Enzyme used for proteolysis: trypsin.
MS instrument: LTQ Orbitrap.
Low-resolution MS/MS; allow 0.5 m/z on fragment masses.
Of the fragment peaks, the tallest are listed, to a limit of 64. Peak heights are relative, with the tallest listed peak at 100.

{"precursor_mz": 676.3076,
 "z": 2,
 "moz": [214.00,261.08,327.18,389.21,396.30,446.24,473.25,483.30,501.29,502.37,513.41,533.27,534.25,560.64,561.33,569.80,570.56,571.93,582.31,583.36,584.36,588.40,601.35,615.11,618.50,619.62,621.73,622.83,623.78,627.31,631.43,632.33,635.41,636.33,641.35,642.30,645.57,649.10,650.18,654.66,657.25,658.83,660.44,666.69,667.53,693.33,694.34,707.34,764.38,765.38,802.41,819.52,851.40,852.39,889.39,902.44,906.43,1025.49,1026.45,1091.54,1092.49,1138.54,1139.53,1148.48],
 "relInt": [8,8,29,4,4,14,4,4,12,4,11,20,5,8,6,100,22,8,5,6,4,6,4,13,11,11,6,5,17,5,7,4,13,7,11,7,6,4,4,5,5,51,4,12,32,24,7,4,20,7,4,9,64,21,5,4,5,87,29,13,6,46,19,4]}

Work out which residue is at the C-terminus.
K (lysine).

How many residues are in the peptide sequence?
Residues: 13.

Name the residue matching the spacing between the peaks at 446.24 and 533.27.
gap=87.03; residue=serine (S); residue mass=87.03

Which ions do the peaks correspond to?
{"y3 +GGK": 261.08, "y4 +Q": 389.21, "y5 +G": 446.24, "y6 +S": 533.27, "y7 +C[+57.0215]": 693.33, "y8 +A": 764.38, "y9 +S": 851.40, "y10 +C[+71.0371]": 1025.49, "y10^2": 513.41, "y11 +L": 1138.54, "y11^2": 569.80, "y12^2 +V": 619.62, "b3 +NVL": 327.18, "b4 +C[+71.0371]": 501.29, "b5 +S": 588.40, "b7 +AC[+57.0215]": 819.52, "b8 +S": 906.43, "b10 +GQ": 1091.54, "b11 +G": 1148.48, "b4-H2O": 483.30, "b6-H2O": 641.35, "b7-NH3": 802.41, "b8-NH3": 889.39, "a4": 473.25, "a6": 631.43, "parent-H2O^2": 667.53, "b4 isotope": 502.37, "y6 isotope": 534.25, "y7 isotope": 694.34, "y8 isotope": 765.38, "y9 isotope": 852.39, "y10 isotope": 1026.45, "b10 isotope": 1092.49, "y11 isotope": 1139.53}

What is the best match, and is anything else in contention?
1. NVLC[+71.0371]SAC[+57.0215]SGQGGK (highly likely, 90%)

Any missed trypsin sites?
No missed cleavages.